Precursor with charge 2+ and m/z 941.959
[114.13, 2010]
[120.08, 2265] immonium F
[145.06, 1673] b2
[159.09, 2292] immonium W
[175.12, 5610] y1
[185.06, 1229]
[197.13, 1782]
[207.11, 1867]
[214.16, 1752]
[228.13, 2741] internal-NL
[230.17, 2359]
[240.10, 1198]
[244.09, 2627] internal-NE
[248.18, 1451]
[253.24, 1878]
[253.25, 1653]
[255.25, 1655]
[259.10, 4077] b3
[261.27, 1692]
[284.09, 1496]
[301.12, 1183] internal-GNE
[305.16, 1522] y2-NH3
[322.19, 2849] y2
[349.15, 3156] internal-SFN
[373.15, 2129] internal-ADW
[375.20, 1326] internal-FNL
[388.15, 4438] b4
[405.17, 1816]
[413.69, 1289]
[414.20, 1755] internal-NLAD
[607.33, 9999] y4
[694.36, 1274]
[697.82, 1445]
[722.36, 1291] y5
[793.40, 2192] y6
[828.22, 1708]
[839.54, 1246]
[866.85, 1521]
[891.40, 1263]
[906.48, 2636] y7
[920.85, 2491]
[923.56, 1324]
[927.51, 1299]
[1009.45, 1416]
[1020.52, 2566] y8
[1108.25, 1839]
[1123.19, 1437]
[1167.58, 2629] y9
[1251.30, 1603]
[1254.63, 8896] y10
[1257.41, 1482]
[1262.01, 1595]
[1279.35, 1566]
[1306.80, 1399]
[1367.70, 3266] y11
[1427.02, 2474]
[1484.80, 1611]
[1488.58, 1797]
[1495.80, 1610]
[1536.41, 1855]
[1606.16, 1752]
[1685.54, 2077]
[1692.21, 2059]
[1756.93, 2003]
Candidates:
1. SGNEQLSFNLADWVFR	0.99
Theoretical neutral mass: 1881.9010 Da
Bonds covered: 13 of 15
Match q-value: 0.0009
Residues whose order the peaks leave open: S1-G2, W13-V14

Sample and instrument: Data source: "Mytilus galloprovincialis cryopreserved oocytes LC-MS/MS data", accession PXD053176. The sample under study is from Mytilus galloprovincialis. Sample conditions: material: oocytes; multiplexed conditions: seawater control, DMSO 1.5 M, ethylene glycol 1.5 M, each cryoprotectant with flash freezing or monitored slow freezing; fraction: 6. Digestion was done with trypsin. Instrument: LTQ Orbitrap Elite.